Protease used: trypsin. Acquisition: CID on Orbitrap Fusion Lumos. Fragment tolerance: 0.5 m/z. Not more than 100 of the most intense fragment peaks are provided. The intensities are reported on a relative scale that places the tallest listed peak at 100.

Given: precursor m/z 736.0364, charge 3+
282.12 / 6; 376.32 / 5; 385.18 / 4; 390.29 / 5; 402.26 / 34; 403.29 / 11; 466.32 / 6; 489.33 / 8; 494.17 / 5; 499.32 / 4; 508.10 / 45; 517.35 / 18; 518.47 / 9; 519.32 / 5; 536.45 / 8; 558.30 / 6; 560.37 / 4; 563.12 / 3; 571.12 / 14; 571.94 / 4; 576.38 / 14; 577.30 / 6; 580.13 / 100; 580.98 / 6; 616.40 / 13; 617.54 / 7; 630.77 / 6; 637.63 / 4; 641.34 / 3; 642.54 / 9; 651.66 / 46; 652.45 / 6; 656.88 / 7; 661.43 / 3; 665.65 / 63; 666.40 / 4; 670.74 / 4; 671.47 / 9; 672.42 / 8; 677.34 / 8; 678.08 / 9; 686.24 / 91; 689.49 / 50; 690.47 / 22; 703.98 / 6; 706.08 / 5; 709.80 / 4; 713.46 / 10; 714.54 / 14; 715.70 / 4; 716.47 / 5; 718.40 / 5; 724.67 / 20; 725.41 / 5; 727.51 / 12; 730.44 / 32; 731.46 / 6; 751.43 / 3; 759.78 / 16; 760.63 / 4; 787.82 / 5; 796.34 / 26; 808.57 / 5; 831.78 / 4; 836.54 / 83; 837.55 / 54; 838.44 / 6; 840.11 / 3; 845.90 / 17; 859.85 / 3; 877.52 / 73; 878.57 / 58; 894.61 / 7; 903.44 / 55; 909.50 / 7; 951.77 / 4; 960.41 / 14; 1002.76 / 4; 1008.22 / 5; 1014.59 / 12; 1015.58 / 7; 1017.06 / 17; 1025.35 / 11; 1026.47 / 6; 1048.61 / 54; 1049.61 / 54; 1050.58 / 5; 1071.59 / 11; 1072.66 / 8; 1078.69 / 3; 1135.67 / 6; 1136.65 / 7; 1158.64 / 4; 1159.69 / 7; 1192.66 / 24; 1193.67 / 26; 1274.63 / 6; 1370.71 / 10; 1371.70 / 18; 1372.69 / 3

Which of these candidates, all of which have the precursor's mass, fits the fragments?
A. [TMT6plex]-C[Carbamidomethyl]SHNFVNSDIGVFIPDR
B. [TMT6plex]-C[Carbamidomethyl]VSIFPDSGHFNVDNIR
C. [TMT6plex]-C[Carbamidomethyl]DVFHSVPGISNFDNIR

B

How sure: very strong, 99%
Assigned peaks: y10++ = 580.13, y12++ = 686.24, b5 = 836.54, y7 = 877.52, b10++ = 665.65, b7 = 1048.61, b5 M+1 = 837.55, b4 = 689.49, y8++ = 508.10, y3 = 402.26, y6 = 730.44, b12++ = 796.34, b9 = 1192.66, b4 M+1 = 690.47, y4 = 517.35, b13++ = 845.90, y13++ = 759.78, b15++ = 960.41, b3 = 576.38, y5 = 616.40, y8 = 1014.59, y9 = 1071.59, y3 M+1 = 403.29, y6-NH3 = 713.46, y12 = 1370.71, b4-H2O = 671.47, b2 = 489.33, y9 M+1 = 1072.66, y9++ = 536.45, y8 M+1 = 1015.58, b8 = 1135.67, y6 M+1 = 731.46, b3 M+1 = 577.30, b1 = 390.29, a5 = 808.57, y10 = 1158.64